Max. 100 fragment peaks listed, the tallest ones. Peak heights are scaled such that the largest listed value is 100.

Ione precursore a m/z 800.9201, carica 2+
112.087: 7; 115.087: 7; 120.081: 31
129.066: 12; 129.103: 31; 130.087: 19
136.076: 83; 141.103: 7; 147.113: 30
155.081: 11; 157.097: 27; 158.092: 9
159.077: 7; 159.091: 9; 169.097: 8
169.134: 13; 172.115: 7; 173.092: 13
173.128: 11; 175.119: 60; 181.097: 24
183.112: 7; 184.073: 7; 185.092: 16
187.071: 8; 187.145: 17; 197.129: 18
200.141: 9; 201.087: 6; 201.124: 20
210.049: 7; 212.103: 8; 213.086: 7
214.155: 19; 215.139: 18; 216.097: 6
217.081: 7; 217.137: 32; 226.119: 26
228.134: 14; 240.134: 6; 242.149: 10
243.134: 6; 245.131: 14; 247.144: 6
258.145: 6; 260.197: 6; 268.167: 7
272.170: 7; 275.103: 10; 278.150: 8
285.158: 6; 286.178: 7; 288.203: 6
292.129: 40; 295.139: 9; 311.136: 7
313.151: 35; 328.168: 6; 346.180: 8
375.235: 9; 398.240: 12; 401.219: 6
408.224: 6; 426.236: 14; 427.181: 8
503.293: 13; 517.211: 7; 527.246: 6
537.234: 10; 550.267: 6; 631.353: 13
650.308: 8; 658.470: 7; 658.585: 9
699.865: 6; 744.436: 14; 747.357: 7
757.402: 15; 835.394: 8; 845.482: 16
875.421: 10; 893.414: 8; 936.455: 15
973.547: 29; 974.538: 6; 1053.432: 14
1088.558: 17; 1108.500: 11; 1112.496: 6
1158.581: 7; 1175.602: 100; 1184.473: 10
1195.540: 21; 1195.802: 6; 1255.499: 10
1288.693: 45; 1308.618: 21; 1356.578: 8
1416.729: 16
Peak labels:
175.119: y(1) +R
288.203: y(2) +L
375.235: y(3) +S
503.293: y(4) +Q
631.353: y(5) +Q
744.436: y(6) +L
845.482: y(7) +T
973.547: y(8) +Q
1175.602: y(10) +SD
1288.693: y(11) +I
757.402: y(13)^2 +PQ
185.092: b(2) +SP
313.151: b(3) +Q
426.236: b(4) +I
158.092: y(1)-17
1158.581: y(10)-17
699.865: y(12)-18^2
295.139: b(3)-18
408.224: b(4)-18
157.097: a(2)
285.158: a(3)
398.240: a(4)
112.087: Imm-R-17
Likeliest peptide: SPQISDQTLQQSLR [0.99]
Precursor mass error: +2.5 ppm | Explained intensity: 33% | Bond coverage: 12 of 13 | Source protein: Trafficking protein particle complex subunit 11 domain-containing protein (trpp-11, A0A131MD37) | Organism: Caenorhabditis elegans | Measured neutral mass: 1599.826 Da | Residues whose order the peaks leave open: S5-D6

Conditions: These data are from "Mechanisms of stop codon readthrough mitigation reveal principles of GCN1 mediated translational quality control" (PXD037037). Organisms in this study: Caenorhabditis elegans and Homo sapiens. The proteins had been digested by trypsin. The fragmentation method was HCD, and the measurements were made on Q Exactive HF.